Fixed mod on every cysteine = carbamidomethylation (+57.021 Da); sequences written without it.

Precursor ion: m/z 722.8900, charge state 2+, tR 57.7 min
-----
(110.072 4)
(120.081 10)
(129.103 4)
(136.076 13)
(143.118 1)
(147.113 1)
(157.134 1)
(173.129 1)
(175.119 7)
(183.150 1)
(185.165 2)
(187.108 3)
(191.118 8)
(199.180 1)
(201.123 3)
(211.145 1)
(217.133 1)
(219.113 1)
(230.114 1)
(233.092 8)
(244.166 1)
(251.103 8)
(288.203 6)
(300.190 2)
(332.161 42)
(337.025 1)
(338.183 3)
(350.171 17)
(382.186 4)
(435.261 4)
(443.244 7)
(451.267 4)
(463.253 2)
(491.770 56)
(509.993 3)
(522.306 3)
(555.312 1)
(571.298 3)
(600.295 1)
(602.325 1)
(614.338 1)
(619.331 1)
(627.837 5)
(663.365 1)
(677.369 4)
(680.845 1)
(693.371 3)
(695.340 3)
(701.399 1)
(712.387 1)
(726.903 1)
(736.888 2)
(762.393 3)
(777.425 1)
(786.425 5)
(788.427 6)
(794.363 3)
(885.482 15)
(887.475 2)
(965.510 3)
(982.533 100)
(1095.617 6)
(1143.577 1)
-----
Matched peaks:
y(1)	175.12
y(2)	288.20
y(5)	602.33
y(6)	701.40
y(7)	788.43
y(8)	885.48
y(8) 2+	443.24
y(9)	982.53
y(9) 2+	491.77
y(10)	1095.62
b(2)	251.10
b(3)	350.17
b(4)	463.25
y(9)-NH3	965.51
b(2)-H2O	233.09
b(3)-H2O	332.16
a(4)	435.26
internal-LP-CO	183.15
internal-SV	187.11
internal-LP	211.15
internal-SVL	300.19
immonium Y	136.08
Best candidate: YSVLPPSVANELR 90%
PTMs: none
Molecular formula: C65H105N17O20
Theoretical neutral mass: 1443.7722 Da
Matched intensity: 75%
Organism: Homo sapiens

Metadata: Species of origin: Homo sapiens. Acquired with HCD fragmentation.